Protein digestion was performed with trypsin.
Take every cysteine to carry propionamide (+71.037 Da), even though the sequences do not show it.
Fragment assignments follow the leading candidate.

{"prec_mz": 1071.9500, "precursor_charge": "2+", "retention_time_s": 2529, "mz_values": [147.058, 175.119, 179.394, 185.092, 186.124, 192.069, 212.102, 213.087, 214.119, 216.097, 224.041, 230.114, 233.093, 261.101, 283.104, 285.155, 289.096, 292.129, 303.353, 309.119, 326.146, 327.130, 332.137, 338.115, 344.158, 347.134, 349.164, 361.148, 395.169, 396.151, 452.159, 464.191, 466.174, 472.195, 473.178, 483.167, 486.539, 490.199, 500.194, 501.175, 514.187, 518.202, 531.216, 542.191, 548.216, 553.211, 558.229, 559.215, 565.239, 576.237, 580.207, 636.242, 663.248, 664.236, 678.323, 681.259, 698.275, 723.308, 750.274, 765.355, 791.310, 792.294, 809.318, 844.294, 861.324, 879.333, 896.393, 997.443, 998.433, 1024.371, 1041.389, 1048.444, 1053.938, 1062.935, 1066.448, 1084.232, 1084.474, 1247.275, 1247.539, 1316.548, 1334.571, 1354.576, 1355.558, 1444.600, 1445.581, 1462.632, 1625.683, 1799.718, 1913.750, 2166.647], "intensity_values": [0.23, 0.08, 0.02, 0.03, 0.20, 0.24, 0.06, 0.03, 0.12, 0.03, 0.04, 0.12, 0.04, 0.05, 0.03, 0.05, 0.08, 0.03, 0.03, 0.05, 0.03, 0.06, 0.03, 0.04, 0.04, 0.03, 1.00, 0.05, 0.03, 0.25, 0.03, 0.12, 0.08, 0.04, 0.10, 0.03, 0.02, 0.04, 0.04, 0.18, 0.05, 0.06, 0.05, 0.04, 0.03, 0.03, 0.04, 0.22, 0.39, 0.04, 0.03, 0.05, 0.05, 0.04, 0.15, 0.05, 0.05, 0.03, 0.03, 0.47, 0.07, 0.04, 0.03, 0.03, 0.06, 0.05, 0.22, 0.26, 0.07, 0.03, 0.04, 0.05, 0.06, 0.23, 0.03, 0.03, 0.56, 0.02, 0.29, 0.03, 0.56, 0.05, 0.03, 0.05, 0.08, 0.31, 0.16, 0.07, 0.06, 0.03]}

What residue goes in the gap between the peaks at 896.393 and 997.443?
The spacing comes out at 101.050. That corresponds to threonine (T), residue mass 101.048.

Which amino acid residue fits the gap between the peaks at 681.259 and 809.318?
The gap equals 128.059 and corresponds to glutamine (Q), which has a residue mass of 128.059.

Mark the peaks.
y1 175.119
y2 349.164
y3 464.191
y4 565.239
y5 678.323
y6 765.355
y7 896.393
y8 997.443
y9 1084.474
y10 1247.539
y11 1334.571
y12 1462.632
y13 1625.683
y14 1799.718
b2 230.114
b3 344.158
b4 518.202
b5 681.259
b6 809.318
y2-NH3 332.137
y4-NH3 548.216
y11-H2O 1316.548
y12-NH3(2+) 723.308
b2-H2O 212.102
b2-NH3 213.087
b3-H2O 326.146
b3-NH3 327.130
b4-H2O 500.194
b4-NH3 501.175
b5-H2O 663.248
b5-NH3 664.236
b6-H2O 791.310
b6-NH3 792.294
b7-NH3 879.333
prec-H2O(2+) 1062.935
internal TN 216.097
internal TM 233.093
internal NC-CO 261.101
internal NC 289.096
internal YQ 292.129
internal CY 338.115
internal NCY 452.159
internal CYQ 466.174

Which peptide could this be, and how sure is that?
  QTNCYQSYSTMSITDCR, 99%